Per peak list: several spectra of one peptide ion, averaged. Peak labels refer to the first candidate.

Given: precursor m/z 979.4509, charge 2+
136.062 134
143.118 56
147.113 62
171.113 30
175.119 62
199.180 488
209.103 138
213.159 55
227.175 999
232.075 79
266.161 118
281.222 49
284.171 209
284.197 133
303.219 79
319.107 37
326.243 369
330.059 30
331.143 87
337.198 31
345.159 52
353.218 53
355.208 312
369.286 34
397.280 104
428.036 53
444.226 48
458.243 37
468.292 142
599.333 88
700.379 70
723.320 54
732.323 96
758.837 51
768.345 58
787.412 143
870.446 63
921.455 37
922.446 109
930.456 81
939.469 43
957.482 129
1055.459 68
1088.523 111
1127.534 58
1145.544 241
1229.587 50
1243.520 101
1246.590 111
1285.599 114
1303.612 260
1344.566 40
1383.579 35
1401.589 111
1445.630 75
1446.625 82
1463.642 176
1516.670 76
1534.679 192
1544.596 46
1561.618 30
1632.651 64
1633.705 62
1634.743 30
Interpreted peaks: y1 = 147.113, y2 = 284.171, y3 = 355.208, y4 = 468.292, y5 = 599.333, y6 = 700.379, y7 = 787.412, y9 = 1055.459, y11 = 1243.520, y12 = 1344.566, y13 = 1401.589, y14 = 1561.618, y15 = 1632.651, b2 = 227.175, b3 = 326.243, b4 = 397.280, y2-H2O = 266.161, y3-H2O = 337.198, y8-H3PO4 = 870.446, y9-H3PO4 = 957.482, y10-H3PO4 = 1088.523, y11-H3PO4 = 1145.544, y12-H3PO4 = 1246.590, y13-H3PO4 = 1303.612, y13-H2O = 1383.579, y14-H3PO4 = 1463.642, y14-NH3 = 1544.596, y14-H3PO4++ = 732.323, y15-H3PO4 = 1534.679, a2 = 199.180, a4 = 369.286, precursor-H3PO4++ = 930.456, int VA-CO = 143.118, int VA = 171.113, int AH = 209.103, int LV = 213.159, int AC(+57.02) = 232.075, int LVA = 284.197, int C(+57.02)GT = 319.107, int VAC(+57.02) = 331.143, int LVAC(+57.02) = 444.226
Top hit: ILVAC(+57.02)GTGMST(+79.97)STMIAHK [0.65] / ILVAC(+57.02)GTGMS(+79.97)TSTMIAHK [0.25] / ILVAC(+57.02)GTGMSTS(+79.97)TMIAHK [0.05]
The doubt is over which residue is modified.
Source protein: Putative phosphotransferase enzyme IIB component SgcB (sgcB, P58035) | Location: 4-21 | Species: Escherichia coli

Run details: Species of origin: Escherichia coli. MS/MS fragmentation: HCD.